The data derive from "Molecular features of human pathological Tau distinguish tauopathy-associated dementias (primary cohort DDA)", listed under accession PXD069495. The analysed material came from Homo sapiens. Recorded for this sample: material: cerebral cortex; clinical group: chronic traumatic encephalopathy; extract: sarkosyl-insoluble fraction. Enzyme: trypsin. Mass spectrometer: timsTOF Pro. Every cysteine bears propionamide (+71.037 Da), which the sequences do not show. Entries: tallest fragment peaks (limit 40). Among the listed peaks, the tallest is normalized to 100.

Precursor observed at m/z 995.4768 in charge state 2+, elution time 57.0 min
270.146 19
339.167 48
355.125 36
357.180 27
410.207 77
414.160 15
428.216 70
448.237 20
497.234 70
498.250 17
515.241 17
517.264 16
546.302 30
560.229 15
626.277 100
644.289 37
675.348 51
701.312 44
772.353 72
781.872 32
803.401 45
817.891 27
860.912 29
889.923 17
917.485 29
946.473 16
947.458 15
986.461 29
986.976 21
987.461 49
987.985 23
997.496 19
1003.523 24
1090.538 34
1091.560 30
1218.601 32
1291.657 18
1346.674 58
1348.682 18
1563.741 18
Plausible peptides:
1) [Formyl]-AIGSASEGAQSSLQEVYHK (0.90)
Elemental formula: C84H132N24O32; Calculated mass: 1988.9439 Da; Error: -2.5 ppm; Bonds covered: 12 of 18; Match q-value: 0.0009; Protein: Proteasome subunit alpha type-5 (PSMA5, P28066); Protein positions: 169-187; Species: Homo sapiens; Stretches of unproven order: A1-G3, S12-L13, V16-K19
Peak identities:
b7-H2O	626.277
b5-H2O	410.207
b9	772.353
b5	428.216
b6-H2O	497.234
y12	1346.674
y5	675.348
b4-H2O	339.167
y6	803.401
b8	701.312
b7	644.289
y9	1090.538
y10	1218.601
y14++	781.872
y4	546.302
y16++	860.912
precursor-H2O++	986.461
b4	357.180
y8	1003.523
precursor-NH3++	986.976
b3	270.146
b6	515.241